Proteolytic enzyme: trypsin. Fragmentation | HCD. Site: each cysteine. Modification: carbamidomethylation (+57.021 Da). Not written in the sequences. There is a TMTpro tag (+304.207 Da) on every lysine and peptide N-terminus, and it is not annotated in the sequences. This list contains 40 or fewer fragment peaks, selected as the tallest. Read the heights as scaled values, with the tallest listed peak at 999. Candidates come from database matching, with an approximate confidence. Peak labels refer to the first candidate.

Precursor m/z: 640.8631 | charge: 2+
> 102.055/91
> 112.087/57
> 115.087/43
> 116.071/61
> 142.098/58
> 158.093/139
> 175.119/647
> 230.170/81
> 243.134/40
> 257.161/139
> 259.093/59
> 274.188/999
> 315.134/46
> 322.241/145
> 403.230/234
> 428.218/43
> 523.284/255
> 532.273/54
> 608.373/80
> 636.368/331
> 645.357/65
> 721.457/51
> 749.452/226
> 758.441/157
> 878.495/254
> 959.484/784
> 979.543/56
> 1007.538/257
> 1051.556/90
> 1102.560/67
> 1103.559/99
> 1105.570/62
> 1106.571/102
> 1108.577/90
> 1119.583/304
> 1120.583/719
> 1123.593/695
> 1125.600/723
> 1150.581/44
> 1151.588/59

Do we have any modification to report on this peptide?
Yes. Modification(s): dioxidation on W1.

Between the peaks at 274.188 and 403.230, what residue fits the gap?
The spacing of 129.042 matches glutamate (E), whose residue mass is 129.043.

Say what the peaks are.
102.055 -> imm E; 112.087 -> imm R-NH3; 158.093 -> y1-NH3; 175.119 -> y1; 243.134 -> internal IE; 257.161 -> y2-NH3; 259.093 -> internal EE; 274.188 -> y2; 403.230 -> y3; 523.284 -> b1; 532.273 -> y4; 608.373 -> a2; 636.368 -> b2; 645.357 -> y5; 721.457 -> a3; 749.452 -> b3; 758.441 -> y6; 878.495 -> b4; 979.543 -> a5; 1007.538 -> b5

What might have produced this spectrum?
W(diox)LIEEVR, good, 90%